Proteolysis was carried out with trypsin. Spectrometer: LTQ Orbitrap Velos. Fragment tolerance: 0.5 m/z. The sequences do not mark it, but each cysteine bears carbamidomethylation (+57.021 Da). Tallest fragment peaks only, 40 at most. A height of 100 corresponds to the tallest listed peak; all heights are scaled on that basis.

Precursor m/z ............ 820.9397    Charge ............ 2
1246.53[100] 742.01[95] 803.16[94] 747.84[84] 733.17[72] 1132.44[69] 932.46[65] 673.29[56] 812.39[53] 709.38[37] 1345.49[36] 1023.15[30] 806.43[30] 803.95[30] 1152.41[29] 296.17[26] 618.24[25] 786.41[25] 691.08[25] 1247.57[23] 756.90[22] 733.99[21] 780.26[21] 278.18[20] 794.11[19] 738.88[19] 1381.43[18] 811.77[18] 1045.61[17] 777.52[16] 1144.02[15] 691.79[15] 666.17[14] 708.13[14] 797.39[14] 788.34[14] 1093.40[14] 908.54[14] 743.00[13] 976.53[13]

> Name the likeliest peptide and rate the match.
SAHVNSLAQDETKLK - 99%

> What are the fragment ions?
278.18 b3-H2O | 296.17 b3 | 618.24 y5 | 673.29 y12(2+) | 691.08 b7-H2O or b13(2+) | 709.38 b7 | 733.17 y6 | 733.99 y6 isotope | 742.01 y13(2+) | 747.84 b14(2+) | 777.52 y14(2+) | 780.26 b8 | 811.77 precursor-H2O(2+) | 908.54 b9 | 932.46 y8 | 1023.15 b10 | 1045.61 y9 | 1132.44 y10 | 1152.41 b11 | 1246.53 y11 | 1247.57 y11 isotope | 1345.49 y12 | 1381.43 b13